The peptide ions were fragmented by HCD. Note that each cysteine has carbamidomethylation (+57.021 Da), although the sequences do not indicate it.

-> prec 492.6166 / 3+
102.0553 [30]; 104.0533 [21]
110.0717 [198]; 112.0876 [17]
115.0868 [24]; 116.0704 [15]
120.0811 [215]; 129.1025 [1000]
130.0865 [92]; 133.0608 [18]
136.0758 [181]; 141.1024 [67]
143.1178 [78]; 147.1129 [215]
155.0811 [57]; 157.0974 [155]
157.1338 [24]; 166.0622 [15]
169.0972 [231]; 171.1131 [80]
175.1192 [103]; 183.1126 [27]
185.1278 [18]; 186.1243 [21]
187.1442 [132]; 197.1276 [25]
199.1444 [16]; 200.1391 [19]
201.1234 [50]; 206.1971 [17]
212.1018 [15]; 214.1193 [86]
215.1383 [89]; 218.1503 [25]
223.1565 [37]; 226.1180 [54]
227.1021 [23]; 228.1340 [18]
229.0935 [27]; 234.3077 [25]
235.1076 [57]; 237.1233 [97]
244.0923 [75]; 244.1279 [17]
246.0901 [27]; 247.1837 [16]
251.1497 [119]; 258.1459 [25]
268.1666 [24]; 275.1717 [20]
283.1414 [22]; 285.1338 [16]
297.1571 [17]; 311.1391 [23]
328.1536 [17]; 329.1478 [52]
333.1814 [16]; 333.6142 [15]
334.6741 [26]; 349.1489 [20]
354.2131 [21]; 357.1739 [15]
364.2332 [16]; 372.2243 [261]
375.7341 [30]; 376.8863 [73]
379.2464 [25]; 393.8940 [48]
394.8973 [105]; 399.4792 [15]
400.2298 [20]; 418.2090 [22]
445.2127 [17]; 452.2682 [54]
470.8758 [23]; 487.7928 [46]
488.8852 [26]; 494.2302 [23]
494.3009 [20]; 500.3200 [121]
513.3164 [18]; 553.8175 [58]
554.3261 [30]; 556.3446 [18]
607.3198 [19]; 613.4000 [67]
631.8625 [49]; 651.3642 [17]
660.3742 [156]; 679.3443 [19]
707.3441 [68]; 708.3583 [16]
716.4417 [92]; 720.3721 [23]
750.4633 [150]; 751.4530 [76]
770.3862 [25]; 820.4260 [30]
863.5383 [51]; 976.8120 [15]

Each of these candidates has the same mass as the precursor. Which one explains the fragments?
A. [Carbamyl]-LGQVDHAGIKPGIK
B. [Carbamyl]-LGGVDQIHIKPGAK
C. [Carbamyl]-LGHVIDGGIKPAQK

B
Matching b and y ions: 5 for A, 14 for B and 6 for C.

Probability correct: 0.99
Identified fragments: 129.10 [a1+] | 372.22 [y4+] | 147.11 [y1+] | 110.07 [immonium H] | 660.37 [y13++] | 157.10 [b1+] | 750.46 [y7+] | 500.32 [y5+] | 251.15 [int. IH] | 130.09 [y1-NH3+] | 214.12 [b2+] | 244.09 [int. DQ] | 613.40 [y6+] | 553.82 [y10++] | 155.08 [int. PG] | 226.12 [int. PGA] | 329.15 [int. GGVD] | 863.54 [y8+] | 201.12 [y2-NH3+] | 631.86 [y12++] | 487.79 [y9-NH3++] | 223.16 [int. IH-CO] | 375.73 [y7++] | 379.25 [int. HIK] | 218.15 [y2+] | 258.15 [y3-NH3+] | 354.21 [y4-H2O+] | 186.12 [a2+] | 275.17 [y3+] | 200.14 [y2-H2O+] | 651.36 [y13-H2O++] | 364.23 [int. IHI] | 357.17 [int. DQI]